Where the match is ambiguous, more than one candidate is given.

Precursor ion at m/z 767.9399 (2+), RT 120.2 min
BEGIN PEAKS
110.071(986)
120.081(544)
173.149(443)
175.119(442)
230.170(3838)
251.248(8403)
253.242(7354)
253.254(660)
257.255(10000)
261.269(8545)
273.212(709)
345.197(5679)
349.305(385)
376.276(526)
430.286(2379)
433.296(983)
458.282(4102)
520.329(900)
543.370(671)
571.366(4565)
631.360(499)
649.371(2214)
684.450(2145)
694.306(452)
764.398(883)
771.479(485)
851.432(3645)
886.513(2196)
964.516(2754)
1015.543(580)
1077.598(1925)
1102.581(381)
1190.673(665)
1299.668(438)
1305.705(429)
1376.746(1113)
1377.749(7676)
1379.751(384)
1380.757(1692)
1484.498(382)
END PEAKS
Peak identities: 230.17 whole tag, 345.20 b1, 376.28 y1, 430.29 a2, 433.30 y2, 458.28 b2, 520.33 y3, 543.37 a3, 571.37 b3, 631.36 y4-H2O, 649.37 y4, 684.45 b4, 764.40 y5, 771.48 b5, 851.43 y6, 886.51 b6, 964.52 y7, 1015.54 b7, 1077.60 y8, 1102.58 b8, 1190.67 y9
Match: (tmt)-DILLSDESGK(tmt) (0.99)
Mods: a TMT 6/10/11-plex tag on the N-terminus and a TMT 6/10/11-plex tag on K10 | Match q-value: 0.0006 | Species: Mytilus galloprovincialis | Precursor neutral mass: 1533.865 Da

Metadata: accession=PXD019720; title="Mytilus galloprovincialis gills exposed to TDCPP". Sample source (organism): Mytilus galloprovincialis. Conditions of this sample: run type: fraction series; material: gills; mixed conditions: control, solvent control (acetone) and TDCPP 10 µg/L at 7 and 28 days; extract: high pH reversed-phase peptide fraction; fraction: fraction 3. Enzyme used for proteolysis: trypsin. Instrument for these spectra: LTQ Orbitrap Elite.